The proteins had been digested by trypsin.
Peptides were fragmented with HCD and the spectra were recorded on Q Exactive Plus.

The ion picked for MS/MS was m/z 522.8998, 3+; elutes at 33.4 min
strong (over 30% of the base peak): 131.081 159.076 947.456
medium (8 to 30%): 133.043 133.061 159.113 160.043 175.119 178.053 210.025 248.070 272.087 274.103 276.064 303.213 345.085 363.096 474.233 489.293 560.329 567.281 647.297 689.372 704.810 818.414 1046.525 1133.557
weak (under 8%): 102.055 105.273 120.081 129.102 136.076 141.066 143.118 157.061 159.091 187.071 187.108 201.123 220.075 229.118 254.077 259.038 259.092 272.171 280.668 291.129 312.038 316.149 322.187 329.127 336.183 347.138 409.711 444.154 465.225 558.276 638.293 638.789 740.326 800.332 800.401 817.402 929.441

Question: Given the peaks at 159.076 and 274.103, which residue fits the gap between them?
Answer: The match is aspartate (D): gap 115.027, residue mass 115.027.

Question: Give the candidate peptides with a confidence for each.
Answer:
#1 SADC[+57.0215]SVEEEAWKR, 99%

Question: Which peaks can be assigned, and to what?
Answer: 102.055 immonium E; 131.081 a2+; 133.043 immonium C(cam); 141.066 b2-H2O+; 159.076 b2+; 159.091 immonium W; 159.113 int(SV-CO); 175.119 y1+; 187.071 int(AD); 187.108 int(SV); 201.123 int(VE-CO); 220.075 int(C[+57.0215]S-CO); 229.118 int(VE); 248.070 int(C[+57.0215]S); 259.092 int(EE); 274.103 b3+; 276.064 int(DC[+57.0215]); 280.668 y4++; 303.213 y2+; 316.149 int(SVE); 329.127 int(C[+57.0215]SV-H2O); 336.183 y5-H2O++; 345.085 int(DC[+57.0215]S-H2O); 347.138 int(C[+57.0215]SV); 363.096 int(DC[+57.0215]S); 409.711 y6++; 465.225 y7-H2O++; 474.233 y7++; 489.293 y3+; 558.276 y9-H2O++; 560.329 y4+; 567.281 y9++; 638.293 y10-H2O++; 638.789 y10-NH3++; 647.297 y10++; 689.372 y5+; 704.810 y11++; 740.326 y12++; 800.401 y6-H2O+; 818.414 y6+; 929.441 y7-H2O+; 947.456 y7+; 1046.525 y8+; 1133.557 y9+

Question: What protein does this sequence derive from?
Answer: Amino acid transporter (A0A8D0YP25), residues 558 to 570 (not unique: other genes encoding it, 2).

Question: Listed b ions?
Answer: b2 and b3.

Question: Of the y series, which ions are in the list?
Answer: y1, y2, y3, y4, y5, y6, y7, y8, y9, y10, y11 and y12.

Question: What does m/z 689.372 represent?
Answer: m/z: 689.372 | Ion: y5+ | Description: the last 5 residues (EAWKR), charge 1+